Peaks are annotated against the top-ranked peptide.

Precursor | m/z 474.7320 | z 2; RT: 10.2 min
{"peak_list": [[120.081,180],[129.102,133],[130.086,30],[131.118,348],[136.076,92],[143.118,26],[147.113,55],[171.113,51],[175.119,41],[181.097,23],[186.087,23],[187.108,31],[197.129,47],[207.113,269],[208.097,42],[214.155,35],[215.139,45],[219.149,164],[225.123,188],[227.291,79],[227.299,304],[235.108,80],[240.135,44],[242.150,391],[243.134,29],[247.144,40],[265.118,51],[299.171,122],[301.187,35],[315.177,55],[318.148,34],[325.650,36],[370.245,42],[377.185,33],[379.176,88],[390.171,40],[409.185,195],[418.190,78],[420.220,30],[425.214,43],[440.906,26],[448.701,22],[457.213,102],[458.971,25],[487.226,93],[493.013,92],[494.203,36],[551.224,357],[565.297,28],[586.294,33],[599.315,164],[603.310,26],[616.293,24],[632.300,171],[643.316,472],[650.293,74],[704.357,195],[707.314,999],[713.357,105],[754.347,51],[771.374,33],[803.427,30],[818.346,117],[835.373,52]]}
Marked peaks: y1 = 175.119 | y3 = 379.176 | y4 = 494.203 | y5 = 551.224 | y6 = 650.293 | y6(2+) = 325.650 | y7 = 707.314 | y8 = 835.373 | y8(2+) = 418.190 | b2 = 242.150 | b3 = 299.171 | y3-CH4SO = 315.177 | y5-CH4SO = 487.226 | y6-CH4SO = 586.294 | y7-CH4SO = 643.316 | y8-CH4SO = 771.374 | y8-NH3 = 818.346 | y8-H2O(2+) = 409.185 | b2-NH3 = 225.123 | a2 = 214.155 | QG internal = 186.087
Potential peptides:
- LQGVGDM(+15.99)GR	near certain
Modified residues: oxidation on M7
Error: -0.0 ppm
Intensity explained: 50%
Bond coverage: 7 of 8
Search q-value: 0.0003
Protein: Serum amyloid A-4 protein (SAA4, P35542)
Location: 29-37
Observed mass: 947.449 Da
Order taken from the database: M7-G8

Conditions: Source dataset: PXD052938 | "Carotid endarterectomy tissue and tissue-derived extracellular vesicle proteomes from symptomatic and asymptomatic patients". The biological material was derived from Homo sapiens. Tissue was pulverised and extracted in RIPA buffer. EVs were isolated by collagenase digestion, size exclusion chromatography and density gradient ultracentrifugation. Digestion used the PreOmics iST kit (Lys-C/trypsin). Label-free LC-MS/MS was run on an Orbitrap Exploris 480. Protease: trypsin. These are HCD spectra acquired on Orbitrap Exploris 480.